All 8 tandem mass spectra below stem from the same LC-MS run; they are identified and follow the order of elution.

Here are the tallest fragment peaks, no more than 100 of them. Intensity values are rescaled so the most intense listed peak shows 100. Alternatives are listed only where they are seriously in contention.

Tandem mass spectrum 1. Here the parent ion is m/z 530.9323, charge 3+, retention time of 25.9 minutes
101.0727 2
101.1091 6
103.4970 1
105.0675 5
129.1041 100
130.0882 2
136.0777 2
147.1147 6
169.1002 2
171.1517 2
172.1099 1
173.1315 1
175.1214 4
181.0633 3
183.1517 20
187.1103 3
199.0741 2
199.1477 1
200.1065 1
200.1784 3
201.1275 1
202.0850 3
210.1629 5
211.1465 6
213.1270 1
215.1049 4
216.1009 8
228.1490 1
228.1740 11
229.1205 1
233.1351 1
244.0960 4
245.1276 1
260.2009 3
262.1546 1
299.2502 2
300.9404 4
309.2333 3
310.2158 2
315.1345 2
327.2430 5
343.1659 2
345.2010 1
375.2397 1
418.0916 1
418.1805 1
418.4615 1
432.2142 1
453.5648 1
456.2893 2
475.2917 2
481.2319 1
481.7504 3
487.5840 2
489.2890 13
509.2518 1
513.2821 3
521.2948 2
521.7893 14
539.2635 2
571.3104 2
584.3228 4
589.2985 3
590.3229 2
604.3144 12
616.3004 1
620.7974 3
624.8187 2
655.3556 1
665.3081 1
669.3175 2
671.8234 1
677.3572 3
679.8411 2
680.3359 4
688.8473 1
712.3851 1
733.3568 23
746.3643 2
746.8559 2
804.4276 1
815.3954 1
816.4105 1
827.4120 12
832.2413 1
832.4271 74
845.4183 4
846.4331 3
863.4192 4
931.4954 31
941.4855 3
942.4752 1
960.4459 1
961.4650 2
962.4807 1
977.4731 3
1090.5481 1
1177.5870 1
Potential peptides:
- VDQASLNGESDEAKK (90%)
Mass error: +13.7 ppm | Intensity explained: 32% | Protein: P-type Ca(2+) transporter (RAK27_13130, A0AAW9K151) | Taxon: Carnobacterium maltaromaticum | Neutral mass: 1589.775 Da
Explained peaks: imm. Q (101.0727), imm. K (101.1091), y1-H2O (129.1041), y1-NH3 (130.0882), y1 (147.1147), a2 (187.1103), b2 (215.1049), b3 (343.1659), y8(2+) (432.2142), y4 (475.2917), y11(2+) (589.2985), y5 (590.3229), y12-NH3(2+) (616.3004), y12(2+) (624.8187), y6 (677.3572), y13-H2O(2+) (679.8411), y13-NH3(2+) (680.3359), y13(2+) (688.8473), y14(2+) (746.3643), y8-H2O (845.4183), y8 (863.4192), y9-NH3 (960.4459), y9 (977.4731), y10 (1090.5481), y11 (1177.5870)

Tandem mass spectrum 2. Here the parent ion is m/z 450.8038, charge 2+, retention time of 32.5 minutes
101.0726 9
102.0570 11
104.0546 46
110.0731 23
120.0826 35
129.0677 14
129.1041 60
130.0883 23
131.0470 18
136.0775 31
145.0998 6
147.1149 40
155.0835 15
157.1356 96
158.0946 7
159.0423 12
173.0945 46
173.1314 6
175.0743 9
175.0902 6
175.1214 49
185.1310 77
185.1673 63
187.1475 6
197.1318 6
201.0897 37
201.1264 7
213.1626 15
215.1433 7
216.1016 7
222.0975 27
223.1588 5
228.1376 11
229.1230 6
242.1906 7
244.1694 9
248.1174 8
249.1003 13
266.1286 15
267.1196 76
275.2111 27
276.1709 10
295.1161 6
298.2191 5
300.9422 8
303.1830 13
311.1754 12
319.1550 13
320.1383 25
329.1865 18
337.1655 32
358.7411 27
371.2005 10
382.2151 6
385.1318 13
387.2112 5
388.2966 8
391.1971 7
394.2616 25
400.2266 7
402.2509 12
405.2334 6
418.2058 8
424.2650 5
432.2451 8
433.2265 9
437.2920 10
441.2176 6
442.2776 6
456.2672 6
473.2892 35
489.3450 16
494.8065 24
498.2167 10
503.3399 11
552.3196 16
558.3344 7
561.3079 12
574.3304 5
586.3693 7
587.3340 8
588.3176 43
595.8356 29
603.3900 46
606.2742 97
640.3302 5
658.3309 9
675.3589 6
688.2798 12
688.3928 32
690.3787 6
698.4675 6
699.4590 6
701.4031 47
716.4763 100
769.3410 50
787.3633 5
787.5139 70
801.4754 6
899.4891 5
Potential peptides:
- LALNTIKK (99%)
Mass error: +14.0 ppm | Intensity explained: 33% | Neutral mass: 899.593 Da
Explained peaks: y1-H2O (129.1041), y1-NH3 (130.0883), y1 (147.1149), a2 (157.1356), b2 (185.1310), y2 (275.2111), b3 (298.2191), internal LNT-H2O (311.1754), internal LNT (329.1865), y6(2+) (358.7411), y3 (388.2966), y7(2+) (394.2616), internal ALNT (400.2266), y4 (489.3450), y5-NH3 (586.3693), y5 (603.3900), y6-H2O (698.4675), y6 (716.4763), y7 (787.5139)

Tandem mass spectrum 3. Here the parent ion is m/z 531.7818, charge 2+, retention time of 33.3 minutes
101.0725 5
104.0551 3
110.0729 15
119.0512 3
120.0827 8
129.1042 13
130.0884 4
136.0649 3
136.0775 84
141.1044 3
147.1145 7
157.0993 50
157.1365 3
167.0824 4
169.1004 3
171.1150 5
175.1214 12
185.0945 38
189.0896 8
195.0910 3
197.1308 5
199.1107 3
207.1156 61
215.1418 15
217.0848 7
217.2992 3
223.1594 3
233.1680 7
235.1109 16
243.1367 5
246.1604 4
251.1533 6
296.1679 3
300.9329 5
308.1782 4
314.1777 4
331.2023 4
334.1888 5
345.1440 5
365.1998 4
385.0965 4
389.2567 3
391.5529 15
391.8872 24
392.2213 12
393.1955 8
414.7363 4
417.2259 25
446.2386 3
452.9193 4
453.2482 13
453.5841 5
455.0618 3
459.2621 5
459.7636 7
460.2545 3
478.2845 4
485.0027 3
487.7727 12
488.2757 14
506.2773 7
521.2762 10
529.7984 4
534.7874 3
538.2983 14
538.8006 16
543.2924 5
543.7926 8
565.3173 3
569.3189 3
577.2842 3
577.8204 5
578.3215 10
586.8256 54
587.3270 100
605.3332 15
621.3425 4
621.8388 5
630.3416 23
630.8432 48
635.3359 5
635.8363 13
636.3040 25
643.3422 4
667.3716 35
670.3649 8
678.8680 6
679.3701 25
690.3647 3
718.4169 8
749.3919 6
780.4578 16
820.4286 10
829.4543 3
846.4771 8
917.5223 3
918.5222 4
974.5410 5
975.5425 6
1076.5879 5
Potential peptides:
- SEQISETIR (90%)
Mass error: +12.9 ppm | Intensity explained: 16% | Protein: UPF0210 protein RAK27_07590 (RAK27_07590, A0AAW9K5K6) | Taxon: Carnobacterium maltaromaticum | Neutral mass: 1061.549 Da
Explained peaks: imm. Q (101.0725), y1 (175.1214), a2 (189.0896), b2 (217.0848), b3 (345.1440), y3 (389.2567), y7-H2O(2+) (414.7363), y5-H2O (587.3270), y5 (605.3332), y6 (718.4169), y7-NH3 (829.4543), y7 (846.4771)
Probable second peptide in the scan: YAPSPTGHLHIGNAR/3 at m/z 530.95, with b2 (235.1109), y2 (246.1604), y4 (417.2259), y6 (667.3716), y7 (780.4578), y8 (917.5223), y9 (974.5410)

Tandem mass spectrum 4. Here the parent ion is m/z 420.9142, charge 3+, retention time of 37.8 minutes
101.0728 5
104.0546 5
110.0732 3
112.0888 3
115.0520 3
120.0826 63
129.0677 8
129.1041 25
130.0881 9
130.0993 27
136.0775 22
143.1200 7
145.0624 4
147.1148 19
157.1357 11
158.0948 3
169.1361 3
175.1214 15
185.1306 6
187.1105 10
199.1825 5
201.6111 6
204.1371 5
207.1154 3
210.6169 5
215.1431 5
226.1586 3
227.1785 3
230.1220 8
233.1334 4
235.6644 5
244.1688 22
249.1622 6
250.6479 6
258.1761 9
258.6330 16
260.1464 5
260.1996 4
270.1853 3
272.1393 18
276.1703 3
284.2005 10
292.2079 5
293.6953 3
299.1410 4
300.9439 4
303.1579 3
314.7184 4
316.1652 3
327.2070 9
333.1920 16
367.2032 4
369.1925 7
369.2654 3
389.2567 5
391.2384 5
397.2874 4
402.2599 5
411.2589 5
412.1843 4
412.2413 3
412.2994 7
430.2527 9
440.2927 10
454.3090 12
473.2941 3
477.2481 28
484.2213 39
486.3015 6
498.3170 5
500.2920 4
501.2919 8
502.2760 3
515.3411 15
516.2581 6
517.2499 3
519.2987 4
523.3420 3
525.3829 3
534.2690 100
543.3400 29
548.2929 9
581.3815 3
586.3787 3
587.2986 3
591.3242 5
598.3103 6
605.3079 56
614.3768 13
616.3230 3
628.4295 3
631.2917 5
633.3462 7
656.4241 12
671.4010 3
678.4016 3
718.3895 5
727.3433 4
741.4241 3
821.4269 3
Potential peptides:
- MKGIILAGGSGTR (99%)
Mass error: +14.9 ppm | Intensity explained: 42% | Neutral mass: 1259.721 Da
Explained peaks: imm. M (104.0546), imm. R-NH3 (112.0888), y1-NH3 (158.0948), y1 (175.1214), y4-H2O(2+) (201.6111), b4-NH3(2+) (207.1154), y4(2+) (210.6169), y5-H2O(2+) (230.1220), y6-H2O(2+) (258.6330), b2 (260.1464), y2 (276.1703), internal GII (284.2005), y7(2+) (303.1579), y3-NH3 (316.1652), y3 (333.1920), internal GIIL (397.2874), a4 (402.2599), b4-H2O (412.2413), internal KGII (412.2994), b4 (430.2527), y5 (477.2481), y11(2+) (501.2919), a5 (515.3411), y6-H2O (516.2581), y6 (534.2690), b5 (543.3400), y7-H2O (587.2986), y7 (605.3079), a6 (628.4295), b6 (656.4241), y8 (718.3895)
Probable second peptide in the scan: RDPDFNQFPK/3 at m/z 421.88, with y1 (147.1148), y2 (244.1688), b2 (272.1393), b3 (369.1925), y3 (391.2384), b4 (484.2213), y4 (519.2987), b5 (631.2917), y5 (633.3462)

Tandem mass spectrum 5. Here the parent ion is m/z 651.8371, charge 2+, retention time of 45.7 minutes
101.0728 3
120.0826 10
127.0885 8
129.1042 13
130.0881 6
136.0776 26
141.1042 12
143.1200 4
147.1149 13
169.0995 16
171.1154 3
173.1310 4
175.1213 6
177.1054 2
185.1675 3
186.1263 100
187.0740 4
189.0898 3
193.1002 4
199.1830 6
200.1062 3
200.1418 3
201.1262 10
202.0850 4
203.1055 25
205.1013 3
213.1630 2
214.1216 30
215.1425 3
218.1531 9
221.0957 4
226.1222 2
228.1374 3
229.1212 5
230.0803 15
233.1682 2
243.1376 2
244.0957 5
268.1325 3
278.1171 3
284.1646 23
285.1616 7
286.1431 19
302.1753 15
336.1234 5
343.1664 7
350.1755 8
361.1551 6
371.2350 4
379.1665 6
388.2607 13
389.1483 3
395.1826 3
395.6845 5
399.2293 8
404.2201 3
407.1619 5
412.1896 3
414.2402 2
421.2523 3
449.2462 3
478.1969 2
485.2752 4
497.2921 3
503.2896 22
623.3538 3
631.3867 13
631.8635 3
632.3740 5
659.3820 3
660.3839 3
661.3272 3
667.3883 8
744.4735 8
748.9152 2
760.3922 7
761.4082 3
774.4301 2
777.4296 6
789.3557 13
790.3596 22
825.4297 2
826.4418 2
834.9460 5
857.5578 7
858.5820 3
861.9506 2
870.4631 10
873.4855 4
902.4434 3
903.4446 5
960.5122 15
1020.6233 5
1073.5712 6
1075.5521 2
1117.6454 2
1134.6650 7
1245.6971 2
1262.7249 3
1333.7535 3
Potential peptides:
- NDISIENLAGEK (90%)
Mass error: +10.2 ppm | Intensity explained: 12% | Protein: Glutamine--fructose-6-phosphate aminotransferase [isomerizing] (glmS, A0AAW9JYT9) | Taxon: Carnobacterium maltaromaticum | Neutral mass: 1301.660 Da
Explained peaks: y1-H2O (129.1042), y1-NH3 (130.0881), y1 (147.1149), a2 (202.0850), b2 (230.0803), b3 (343.1664), y4 (404.2201), b4-H2O (412.1896), y7 (760.3922), y8 (873.4855), y9 (960.5122)

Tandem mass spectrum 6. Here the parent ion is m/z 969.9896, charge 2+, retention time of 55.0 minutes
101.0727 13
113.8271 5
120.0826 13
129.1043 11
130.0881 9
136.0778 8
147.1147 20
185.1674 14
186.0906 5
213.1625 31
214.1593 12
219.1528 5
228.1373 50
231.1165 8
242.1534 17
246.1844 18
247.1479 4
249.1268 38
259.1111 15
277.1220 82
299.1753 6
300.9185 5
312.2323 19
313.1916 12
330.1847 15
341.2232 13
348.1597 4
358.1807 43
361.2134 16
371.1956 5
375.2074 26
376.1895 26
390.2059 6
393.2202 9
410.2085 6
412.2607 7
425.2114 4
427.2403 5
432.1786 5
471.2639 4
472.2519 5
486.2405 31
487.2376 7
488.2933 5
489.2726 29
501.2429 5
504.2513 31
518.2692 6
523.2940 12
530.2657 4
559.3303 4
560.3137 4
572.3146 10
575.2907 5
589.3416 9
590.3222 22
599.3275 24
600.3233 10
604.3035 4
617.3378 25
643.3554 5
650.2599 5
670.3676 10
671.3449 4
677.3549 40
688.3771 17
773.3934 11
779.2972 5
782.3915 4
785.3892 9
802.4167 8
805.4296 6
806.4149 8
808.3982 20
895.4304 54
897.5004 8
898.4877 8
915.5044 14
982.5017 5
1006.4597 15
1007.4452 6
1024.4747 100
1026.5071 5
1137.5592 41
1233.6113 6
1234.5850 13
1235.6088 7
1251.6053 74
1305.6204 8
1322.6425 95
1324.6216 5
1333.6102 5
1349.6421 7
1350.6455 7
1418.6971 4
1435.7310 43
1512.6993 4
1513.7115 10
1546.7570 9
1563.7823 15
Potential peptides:
- EFVQLANIESMSTQDVK (99%)
Mass error: +12.5 ppm | Intensity explained: 81% | Protein: protein-N(pi)-phosphohistidine--sucrose phosphotransferase (RAK27_02515, A0AAW9JMA3) | Taxon: Carnobacterium maltaromaticum | Neutral mass: 1937.965 Da
Explained peaks: imm. Q (101.0727), imm. F (120.0826), y1-H2O (129.1043), y1-NH3 (130.0881), y1 (147.1147), internal AN (186.0906), internal QL-CO (214.1593), internal FV-CO (219.1528), internal VQ (228.1373), internal QL (242.1534), y2 (246.1844), internal FV (247.1479), a2 (249.1268), b2-H2O (259.1111), b2 (277.1220), internal LAN (299.1753), internal QLA (313.1916), internal VQL (341.2232), b3-H2O (358.1807), y3 (361.2134), internal FVQ (375.2074), b3 (376.1895), internal VQLA (412.2607), internal STQD (432.1786), y4-H2O (471.2639), b4-H2O (486.2405), internal FVQL (488.2933), y4 (489.2726), b4 (504.2513), y5-H2O (572.3146), a5 (589.3416), y5 (590.3222), b5-H2O (599.3275), b5 (617.3378), b6-H2O (670.3676), b6-NH3 (671.3449), y6 (677.3549), b6 (688.3771), y14-H2O(2+) (773.3934), y14(2+) (782.3915), b7-NH3 (785.3892), b7 (802.4167), y7 (808.3982), y8 (895.4304), b8-H2O (897.5004), b8 (915.5044), y9-H2O (1006.4597), y9-NH3 (1007.4452), y9 (1024.4747), y10 (1137.5592), y11-NH3 (1234.5850), y11 (1251.6053), y12-NH3 (1305.6204), y12 (1322.6425), y13-NH3 (1418.6971), y13 (1435.7310), y14-NH3 (1546.7570), y14 (1563.7823)

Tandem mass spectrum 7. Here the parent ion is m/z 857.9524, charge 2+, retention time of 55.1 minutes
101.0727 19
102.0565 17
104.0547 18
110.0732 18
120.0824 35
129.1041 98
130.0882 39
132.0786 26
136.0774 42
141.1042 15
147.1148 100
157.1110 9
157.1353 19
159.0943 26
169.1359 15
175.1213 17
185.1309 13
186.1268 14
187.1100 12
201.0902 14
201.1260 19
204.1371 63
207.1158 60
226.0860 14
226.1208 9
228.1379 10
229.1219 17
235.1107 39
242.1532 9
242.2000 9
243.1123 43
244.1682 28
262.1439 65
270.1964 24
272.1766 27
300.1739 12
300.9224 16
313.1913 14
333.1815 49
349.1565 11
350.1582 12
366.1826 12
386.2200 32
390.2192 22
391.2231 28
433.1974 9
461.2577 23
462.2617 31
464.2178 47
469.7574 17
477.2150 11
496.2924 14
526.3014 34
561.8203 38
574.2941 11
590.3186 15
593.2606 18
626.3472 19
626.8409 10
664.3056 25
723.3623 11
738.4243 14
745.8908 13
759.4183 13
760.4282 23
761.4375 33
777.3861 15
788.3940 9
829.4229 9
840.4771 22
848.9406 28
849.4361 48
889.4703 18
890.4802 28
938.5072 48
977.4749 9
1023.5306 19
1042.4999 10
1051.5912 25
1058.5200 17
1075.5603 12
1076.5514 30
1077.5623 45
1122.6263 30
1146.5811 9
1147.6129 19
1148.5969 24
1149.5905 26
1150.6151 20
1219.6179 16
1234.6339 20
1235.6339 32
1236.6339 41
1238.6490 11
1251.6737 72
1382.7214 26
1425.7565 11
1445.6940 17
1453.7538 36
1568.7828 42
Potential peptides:
- RIPEIEAEIAEMADK (99%)
Mass error: +17.2 ppm | Intensity explained: 40% | Protein: Phosphate-specific transport system accessory protein PhoU (phoU, A0AAW9K502) | Taxon: Carnobacterium maltaromaticum | Neutral mass: 1713.890 Da
Explained peaks: imm. E (102.0565), imm. M (104.0547), y1-H2O (129.1041), y1-NH3 (130.0882), y1 (147.1148), a2 (242.2000), y2 (262.1439), b2 (270.1964), y3 (333.1815), b8(2+) (469.7574), b4 (496.2924), b9(2+) (526.3014), b10(2+) (561.8203), b11(2+) (626.3472), y6 (664.3056), b6 (738.4243), y7 (777.3861), precursor-H2O(2+) (848.9406), precursor-NH3(2+) (849.4361), b8 (938.5072), y9 (977.4749), b9 (1051.5912), b10 (1122.6263), b11 (1251.6737), b12 (1382.7214), a13 (1425.7565), y13 (1445.6940), b13 (1453.7538), b14 (1568.7828)

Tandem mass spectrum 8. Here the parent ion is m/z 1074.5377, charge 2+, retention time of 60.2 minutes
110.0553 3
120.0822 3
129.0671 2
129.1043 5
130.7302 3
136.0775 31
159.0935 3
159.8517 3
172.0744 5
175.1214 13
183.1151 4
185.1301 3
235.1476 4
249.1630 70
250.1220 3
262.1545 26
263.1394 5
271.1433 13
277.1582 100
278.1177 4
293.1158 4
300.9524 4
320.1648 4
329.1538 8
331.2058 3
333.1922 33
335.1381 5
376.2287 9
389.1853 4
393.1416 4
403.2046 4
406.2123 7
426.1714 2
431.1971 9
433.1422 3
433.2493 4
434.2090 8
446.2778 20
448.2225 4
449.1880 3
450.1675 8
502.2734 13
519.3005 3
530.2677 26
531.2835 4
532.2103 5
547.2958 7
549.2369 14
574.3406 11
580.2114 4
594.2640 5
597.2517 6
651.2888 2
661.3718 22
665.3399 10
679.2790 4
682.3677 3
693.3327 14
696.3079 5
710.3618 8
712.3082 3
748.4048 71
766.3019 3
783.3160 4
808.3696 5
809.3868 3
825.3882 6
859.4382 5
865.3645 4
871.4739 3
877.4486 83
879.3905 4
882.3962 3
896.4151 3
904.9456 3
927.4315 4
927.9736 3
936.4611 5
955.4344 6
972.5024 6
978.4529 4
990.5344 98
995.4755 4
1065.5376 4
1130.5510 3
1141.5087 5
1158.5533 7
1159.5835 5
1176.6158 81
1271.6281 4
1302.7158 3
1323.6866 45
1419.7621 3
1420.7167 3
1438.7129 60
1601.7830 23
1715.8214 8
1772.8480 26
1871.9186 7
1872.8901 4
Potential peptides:
- LYVGNYDFWLESSQLASR (99%)
Mass error: +13.3 ppm | Intensity explained: 82% | Neutral mass: 2147.061 Da
Explained peaks: imm. F (120.0822), imm. Y (136.0775), imm. W (159.0935), internal GN (172.0744), y1 (175.1214), internal LA (185.1301), a2 (249.1630), internal NY-CO (250.1220), y2 (262.1545), internal VGN (271.1433), b2 (277.1582), internal NY (278.1177), internal YVG (320.1648), y3 (333.1922), internal GNY (335.1381), b3 (376.2287), internal YDF (426.1714), b4 (433.2493), internal YVGN (434.2090), y4 (446.2778), internal DFW (449.1880), internal GNYD (450.1675), a5 (519.3005), b5-NH3 (530.2677), b5 (547.2958), y5 (574.3406), y6 (661.3718), a6 (682.3677), b6-NH3 (693.3327), b6 (710.3618), y7 (748.4048), b7-NH3 (808.3696), b7 (825.3882), y8-H2O (859.4382), y8 (877.4486), y16(2+) (936.4611), b8-NH3 (955.4344), y9 (990.5344), precursor-H2O(2+) (1065.5376), b9-NH3 (1141.5087), y10-NH3 (1159.5835), y10 (1176.6158), b10 (1271.6281), y11 (1323.6866), y12-H2O (1420.7167), y12 (1438.7129), y13 (1601.7830), y14 (1715.8214), y15 (1772.8480), y16 (1871.9186)

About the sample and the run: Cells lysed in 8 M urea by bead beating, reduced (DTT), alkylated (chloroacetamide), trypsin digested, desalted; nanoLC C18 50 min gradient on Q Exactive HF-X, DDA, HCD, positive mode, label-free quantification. Sample conditions: material: bacterial cells; medium: meat simulation medium; time: exponential growth phase. The protein sample was treated with trypsin for digestion. Note that the data were acquired on Q Exactive HF-X with HCD fragmentation.